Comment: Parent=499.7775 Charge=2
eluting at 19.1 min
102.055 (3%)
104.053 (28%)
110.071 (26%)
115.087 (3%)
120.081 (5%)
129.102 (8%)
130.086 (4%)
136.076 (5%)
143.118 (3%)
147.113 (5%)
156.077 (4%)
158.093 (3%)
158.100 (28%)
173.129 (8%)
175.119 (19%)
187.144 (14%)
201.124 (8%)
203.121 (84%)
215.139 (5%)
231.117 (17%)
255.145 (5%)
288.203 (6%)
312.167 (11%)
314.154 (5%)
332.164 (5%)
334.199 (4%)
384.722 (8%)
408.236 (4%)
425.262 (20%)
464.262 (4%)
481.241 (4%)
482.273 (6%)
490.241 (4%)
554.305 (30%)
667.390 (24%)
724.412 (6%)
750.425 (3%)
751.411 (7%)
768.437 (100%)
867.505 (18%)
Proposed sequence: MVTLEHLR
Estimated probability: 0.99
PTMs: none
Explained intensity: 82%
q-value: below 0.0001
Observed mass: 997.540 Da
Residues whose order the peaks leave open: none
Peak labels: immonium E 102.055 | immonium M 104.053 | immonium H 110.071 | y1-NH3 158.093 | int(VT-CO) 173.129 | y1 175.119 | int(TL-CO) 187.144 | int(VT) 201.124 | a2 203.121 | int(TL) 215.139 | b2 231.117 | y2 288.203 | b3-H2O 314.154 | b3 332.164 | y5++ 334.199 | y6++ 384.722 | y3-NH3 408.236 | y3 425.262 | int(TLEH) 481.241 | y4 554.305 | y5 667.390 | y6-H2O 750.425 | y6-NH3 751.411 | y6 768.437 | y7 867.505

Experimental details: The digestion used trypsin. Peptides were fragmented with HCD.